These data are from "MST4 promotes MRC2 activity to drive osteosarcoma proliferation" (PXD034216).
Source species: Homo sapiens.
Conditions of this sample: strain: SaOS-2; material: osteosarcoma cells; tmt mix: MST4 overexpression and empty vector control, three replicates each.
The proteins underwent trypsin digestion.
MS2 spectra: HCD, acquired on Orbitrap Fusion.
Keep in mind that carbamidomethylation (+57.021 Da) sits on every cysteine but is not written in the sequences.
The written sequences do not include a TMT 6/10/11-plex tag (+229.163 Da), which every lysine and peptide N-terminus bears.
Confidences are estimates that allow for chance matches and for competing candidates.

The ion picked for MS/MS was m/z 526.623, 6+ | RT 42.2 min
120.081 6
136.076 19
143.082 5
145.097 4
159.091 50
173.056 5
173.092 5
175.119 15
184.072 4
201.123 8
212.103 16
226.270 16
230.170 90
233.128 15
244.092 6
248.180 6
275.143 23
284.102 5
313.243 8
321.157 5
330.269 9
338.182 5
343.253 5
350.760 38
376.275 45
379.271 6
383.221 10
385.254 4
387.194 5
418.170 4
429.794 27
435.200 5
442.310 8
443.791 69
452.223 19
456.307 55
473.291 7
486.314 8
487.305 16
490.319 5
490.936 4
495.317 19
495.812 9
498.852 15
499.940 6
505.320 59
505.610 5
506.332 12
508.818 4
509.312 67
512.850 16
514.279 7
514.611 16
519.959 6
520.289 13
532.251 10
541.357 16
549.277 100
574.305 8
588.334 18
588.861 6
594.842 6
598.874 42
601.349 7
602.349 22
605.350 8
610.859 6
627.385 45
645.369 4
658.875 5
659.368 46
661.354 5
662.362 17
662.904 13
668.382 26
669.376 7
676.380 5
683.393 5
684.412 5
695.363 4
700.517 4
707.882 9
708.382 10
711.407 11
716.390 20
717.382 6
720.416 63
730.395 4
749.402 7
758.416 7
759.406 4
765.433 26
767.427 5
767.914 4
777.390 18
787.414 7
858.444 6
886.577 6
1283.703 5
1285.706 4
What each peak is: 376.275 [y1 +K], 505.320 [y2 +E], 668.382 [y3 +Y], 765.433 [y4 +P], 383.221 [y4^2], 683.393 [y7^2 +DKQ], 700.517 [b2 +KL], 350.760 [b2^2], 379.271 [b3^2 +G], 886.577 [b4 +E], 443.791 [b4^2], 509.312 [b5^2 +M], 602.349 [b6^2 +W], 659.368 [b7^2 +N], 716.390 [b8^2 +N], 487.305 [y2-H2O], 767.914 [y9-NH3^2], 707.882 [b8-NH3^2], 601.349 [internal-DKQ], 136.076 [imm. Y], 159.091 [imm. W], 230.170 [cleaved tag], 708.382 [b8-NH3^2 isotope]
Best hit: KLGEMWNNTAADDKQPYEK - near certain
Theoretical neutral mass: 3153.6940 Da; Intensity explained: 41%; Cleavages seen: 12 of 18; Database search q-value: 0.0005; Protein: High mobility group protein B1 (HMGB1, P09429); Species: Homo sapiens; Precursor neutral mass: 3153.694 Da; Stretches of unproven order: K1-L2, T9-D12, D13-Q15